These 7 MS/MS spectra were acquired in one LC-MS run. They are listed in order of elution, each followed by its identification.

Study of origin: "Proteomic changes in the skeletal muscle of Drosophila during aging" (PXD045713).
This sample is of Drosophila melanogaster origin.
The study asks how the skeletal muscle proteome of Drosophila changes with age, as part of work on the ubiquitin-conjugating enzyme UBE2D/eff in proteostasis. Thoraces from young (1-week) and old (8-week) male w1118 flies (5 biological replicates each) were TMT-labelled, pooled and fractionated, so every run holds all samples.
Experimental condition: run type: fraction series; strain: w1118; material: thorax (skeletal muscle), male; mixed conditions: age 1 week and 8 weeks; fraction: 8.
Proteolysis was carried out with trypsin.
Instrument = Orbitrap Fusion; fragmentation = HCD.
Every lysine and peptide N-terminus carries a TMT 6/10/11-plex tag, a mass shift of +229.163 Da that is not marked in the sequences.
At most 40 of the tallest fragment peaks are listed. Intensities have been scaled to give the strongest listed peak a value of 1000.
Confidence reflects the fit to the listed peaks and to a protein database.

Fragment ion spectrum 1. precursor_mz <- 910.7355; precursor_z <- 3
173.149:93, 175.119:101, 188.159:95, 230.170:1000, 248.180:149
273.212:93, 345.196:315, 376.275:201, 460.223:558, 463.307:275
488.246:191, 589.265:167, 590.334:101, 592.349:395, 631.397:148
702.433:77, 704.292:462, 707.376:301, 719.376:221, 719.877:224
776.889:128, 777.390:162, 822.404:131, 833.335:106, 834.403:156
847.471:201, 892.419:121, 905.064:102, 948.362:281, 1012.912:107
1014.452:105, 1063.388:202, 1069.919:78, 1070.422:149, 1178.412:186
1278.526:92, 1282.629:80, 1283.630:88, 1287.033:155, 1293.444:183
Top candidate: DDEDEDDDDEEKDDESK
Posterior probability: 99%
Interpreted peaks: 230.170 cleaved tag; 345.196 b1; 376.275 y1; 460.223 b2; 463.307 y2; 589.265 b3; 590.334 y6++; 592.349 y3; 704.292 b4; 707.376 y4; 719.376 y8++; 719.877 y8++ M+1; 776.889 y9++; 777.390 y9++ M+1; 822.404 y5; 833.335 b5; 834.403 y10++; 905.064 p-NH3+++; 948.362 b6; 1063.388 b7; 1069.919 b14++; 1070.422 b14++ M+1; 1178.412 b8; 1293.444 b9

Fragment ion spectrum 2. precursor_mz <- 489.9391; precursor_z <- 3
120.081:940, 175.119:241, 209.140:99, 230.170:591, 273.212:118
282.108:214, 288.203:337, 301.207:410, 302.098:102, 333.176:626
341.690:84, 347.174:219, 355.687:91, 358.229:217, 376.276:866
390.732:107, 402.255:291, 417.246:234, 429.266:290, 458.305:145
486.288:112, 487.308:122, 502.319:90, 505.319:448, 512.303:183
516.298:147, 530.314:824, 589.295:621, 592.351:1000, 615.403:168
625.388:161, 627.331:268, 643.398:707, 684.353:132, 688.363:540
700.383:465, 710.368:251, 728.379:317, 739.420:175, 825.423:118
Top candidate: QATLHVGDEIR
Posterior probability: 90%
Interpreted peaks: 175.119 y1; 230.170 cleaved tag; 288.203 y2; 302.098 int GDE; 358.229 b1; 390.732 b5++; 417.246 y3; 429.266 b2; 502.319 a3; 512.303 b3-H2O; 530.314 b3; 589.295 y5; 615.403 a4; 625.388 b4-H2O; 643.398 b4; 688.363 y6; 825.423 y7

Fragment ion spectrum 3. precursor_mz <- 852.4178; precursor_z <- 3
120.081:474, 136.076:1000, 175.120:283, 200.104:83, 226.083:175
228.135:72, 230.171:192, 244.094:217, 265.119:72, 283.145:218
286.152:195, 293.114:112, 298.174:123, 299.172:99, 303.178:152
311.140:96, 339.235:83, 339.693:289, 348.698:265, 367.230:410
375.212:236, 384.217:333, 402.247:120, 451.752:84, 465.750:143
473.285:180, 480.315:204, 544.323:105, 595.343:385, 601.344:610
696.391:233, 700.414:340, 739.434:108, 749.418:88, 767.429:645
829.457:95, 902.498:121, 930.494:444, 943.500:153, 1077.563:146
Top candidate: HIDTAYFYENENEVGAAVQR
Posterior probability: 99%
Interpreted peaks: 120.081 Imm-F; 136.076 Imm-Y; 175.120 y1; 200.104 int GAA; 226.083 int EN-H2O; 228.135 int VQ; 230.171 cleaved tag; 244.094 int EN; 265.119 int YE-CO; 283.145 int YF-CO; 286.152 y2-NH3; 293.114 int YE; 298.174 b3++; 299.172 int AVQ; 303.178 y2; 311.140 int YF; 339.235 a1; 339.693 b4-H2O++; 348.698 b4++; 367.230 b1; 375.212 b5-H2O++; 384.217 b5++; 402.247 y3; 465.750 b6++; 473.285 y4; 480.315 b2; 544.323 y5; 595.343 b3; 601.344 y6; 696.391 b4; 700.414 y7; 739.434 a5; 749.418 b5-H2O; 767.429 b5; 829.457 y8; 902.498 a6; 930.494 b6; 943.500 y9; 1077.563 b7

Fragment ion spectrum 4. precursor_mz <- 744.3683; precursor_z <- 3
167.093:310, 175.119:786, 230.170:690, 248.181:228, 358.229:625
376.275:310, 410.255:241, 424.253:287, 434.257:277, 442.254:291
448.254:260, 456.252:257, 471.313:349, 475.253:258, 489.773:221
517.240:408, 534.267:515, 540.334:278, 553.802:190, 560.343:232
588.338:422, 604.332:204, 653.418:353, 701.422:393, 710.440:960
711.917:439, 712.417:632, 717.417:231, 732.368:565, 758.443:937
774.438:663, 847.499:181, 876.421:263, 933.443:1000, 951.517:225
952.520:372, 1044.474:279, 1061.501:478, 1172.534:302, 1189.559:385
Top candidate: MNILGHM[Oxidation]QQGGSPTPFDR
Posterior probability: 95%
Interpreted peaks: 175.119 y1; 230.170 cleaved tag; 448.254 b6++; 475.253 b2; 517.240 y4-NH3; 534.267 y4; 560.343 a3; 588.338 b3; 701.422 b4; 732.368 y6; 758.443 b5; 876.421 y8; 933.443 y9; 1044.474 y10-NH3; 1061.501 y10; 1172.534 y11-NH3; 1189.559 y11

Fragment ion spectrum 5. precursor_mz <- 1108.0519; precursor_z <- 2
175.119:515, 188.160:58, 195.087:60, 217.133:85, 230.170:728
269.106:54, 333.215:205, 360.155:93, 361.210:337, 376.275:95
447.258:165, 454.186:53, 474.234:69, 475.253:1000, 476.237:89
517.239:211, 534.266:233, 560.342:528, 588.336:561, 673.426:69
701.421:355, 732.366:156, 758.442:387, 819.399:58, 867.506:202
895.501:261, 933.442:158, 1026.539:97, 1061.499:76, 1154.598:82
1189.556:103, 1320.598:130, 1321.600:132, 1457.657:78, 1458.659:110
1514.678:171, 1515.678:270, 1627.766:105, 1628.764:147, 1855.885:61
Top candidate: MNILGHMQQGGSPTPFDR
Posterior probability: 99%
Interpreted peaks: 175.119 y1; 195.087 int GH; 230.170 cleaved tag; 269.106 int HM; 333.215 a1; 360.155 int PFD; 361.210 b1; 447.258 a2; 454.186 int GHMQ; 475.253 b2; 517.239 y4-NH3; 534.266 y4; 560.342 a3; 588.336 b3; 673.426 a4; 701.421 b4; 732.366 y6; 758.442 b5; 819.399 y7; 867.506 a6; 895.501 b6; 933.442 y9; 1026.539 b7; 1061.499 y10; 1154.598 b8; 1189.556 y11; 1320.598 y12; 1321.600 y12 M+1; 1457.657 y13; 1458.659 y13 M+1; 1514.678 y14; 1515.678 y14 M+1; 1627.766 y15; 1628.764 y15 M+1

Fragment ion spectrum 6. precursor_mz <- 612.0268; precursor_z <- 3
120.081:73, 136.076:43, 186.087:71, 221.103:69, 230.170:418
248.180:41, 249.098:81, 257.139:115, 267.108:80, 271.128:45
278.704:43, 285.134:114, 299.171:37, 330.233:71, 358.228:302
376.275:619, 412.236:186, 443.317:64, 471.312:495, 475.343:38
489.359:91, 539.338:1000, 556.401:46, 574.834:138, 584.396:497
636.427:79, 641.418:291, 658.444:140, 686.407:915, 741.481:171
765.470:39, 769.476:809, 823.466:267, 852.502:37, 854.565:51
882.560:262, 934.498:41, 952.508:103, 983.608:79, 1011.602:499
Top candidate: QLIGQLEHFYK
Posterior probability: 99%
Interpreted peaks: 120.081 Imm-F; 136.076 Imm-Y; 186.087 int GQ; 230.170 cleaved tag; 249.098 int EH-H2O; 257.139 int HF-CO; 267.108 int EH; 285.134 int HF; 299.171 int IGQ; 330.233 a1; 358.228 b1; 376.275 y1; 412.236 y4++; 443.317 a2; 471.312 b2; 539.338 y2; 556.401 a3; 574.834 b8++; 584.396 b3; 641.418 b4; 686.407 y3; 741.481 a5; 769.476 b5; 823.466 y4; 854.565 a6; 882.560 b6; 934.498 y5-H2O; 952.508 y5; 983.608 a7; 1011.602 b7

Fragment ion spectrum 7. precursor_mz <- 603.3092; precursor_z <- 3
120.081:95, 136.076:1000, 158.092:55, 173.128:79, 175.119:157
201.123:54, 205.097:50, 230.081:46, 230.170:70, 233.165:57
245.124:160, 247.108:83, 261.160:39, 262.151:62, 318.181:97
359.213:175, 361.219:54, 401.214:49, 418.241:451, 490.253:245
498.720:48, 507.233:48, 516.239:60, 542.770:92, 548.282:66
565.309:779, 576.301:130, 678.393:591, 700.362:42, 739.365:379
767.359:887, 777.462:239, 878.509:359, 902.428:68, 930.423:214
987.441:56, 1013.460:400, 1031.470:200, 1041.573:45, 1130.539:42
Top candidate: EMNYYTVLFGVSR
Posterior probability: 90%
Interpreted peaks: 120.081 Imm-F; 136.076 Imm-Y; 158.092 y1-NH3; 173.128 int TV-CO; 175.119 y1; 201.123 int TV; 205.097 int FG; 230.170 cleaved tag; 233.165 int LF-CO; 245.124 y2-NH3; 261.160 int LF; 262.151 y2; 318.181 int LFG; 359.213 b1; 361.219 y3; 401.214 y4-NH3; 418.241 y4; 490.253 b2; 548.282 y5-NH3; 565.309 y5; 576.301 a3; 678.393 y6; 739.365 a4; 767.359 b4; 777.462 y7; 878.509 y8; 902.428 a5; 930.423 b5; 1013.460 b6-H2O; 1031.470 b6; 1041.573 y9; 1130.539 b7